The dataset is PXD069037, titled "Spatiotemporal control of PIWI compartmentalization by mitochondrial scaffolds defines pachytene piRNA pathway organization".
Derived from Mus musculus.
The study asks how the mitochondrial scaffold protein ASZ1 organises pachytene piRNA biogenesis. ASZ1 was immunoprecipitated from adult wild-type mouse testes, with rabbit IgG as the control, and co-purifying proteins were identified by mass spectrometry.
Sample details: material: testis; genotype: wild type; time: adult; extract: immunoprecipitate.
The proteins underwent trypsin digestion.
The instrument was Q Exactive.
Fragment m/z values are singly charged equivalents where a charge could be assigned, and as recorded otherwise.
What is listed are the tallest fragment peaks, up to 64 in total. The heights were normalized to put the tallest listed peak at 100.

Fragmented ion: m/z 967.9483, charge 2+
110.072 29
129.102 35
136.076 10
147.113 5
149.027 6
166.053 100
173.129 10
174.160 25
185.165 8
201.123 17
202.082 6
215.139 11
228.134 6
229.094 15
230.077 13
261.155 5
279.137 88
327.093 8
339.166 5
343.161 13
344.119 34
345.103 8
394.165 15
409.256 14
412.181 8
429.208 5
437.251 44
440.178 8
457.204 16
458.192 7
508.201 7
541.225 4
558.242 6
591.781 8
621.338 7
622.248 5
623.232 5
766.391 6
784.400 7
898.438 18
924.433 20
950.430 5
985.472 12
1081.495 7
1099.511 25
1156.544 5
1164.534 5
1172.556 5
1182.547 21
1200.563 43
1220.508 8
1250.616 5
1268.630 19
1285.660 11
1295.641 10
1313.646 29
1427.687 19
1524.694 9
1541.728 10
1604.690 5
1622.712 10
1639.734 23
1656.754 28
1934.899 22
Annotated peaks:
166.05,y1
279.14,y2
394.17,y3
508.20,y4
622.25,y5
950.43,y8
924.43,y16++
201.12,b2
437.25,b4
621.34,b6
784.40,b7
898.44,b8
985.47,b9
1099.51,b10
1200.56,b11
1313.65,b12
1427.69,b13
1541.73,b14
1656.75,b15
215.14,y2-CH4SO
766.39,b7-H2O
1081.50,b10-H2O
1182.55,b11-H2O
591.78,b11-H2O++
1295.64,b12-H2O
1524.69,b14-NH3
1639.73,b15-NH3
173.13,a2
409.26,a4
1285.66,a12
1934.90,prec
202.08,internal NS
228.13,internal LN
229.09,internal NN
230.08,internal ND
343.16,internal NDI
344.12,internal NND
457.20,internal LNND
110.07,imm. H
136.08,imm. Y
What it could be:
1. SIVHPSYNSNTLNNDIM[+15.9949] (confidence 99%)
Molecular formula: C81H127N23O30S; Theoretical neutral mass: 1933.8840 Da; Precursor error: -1.0 ppm; Explained intensity: 79%; Cleavage: one end was not made by the enzyme; Stretches of unproven order: V3-H4, P5-S6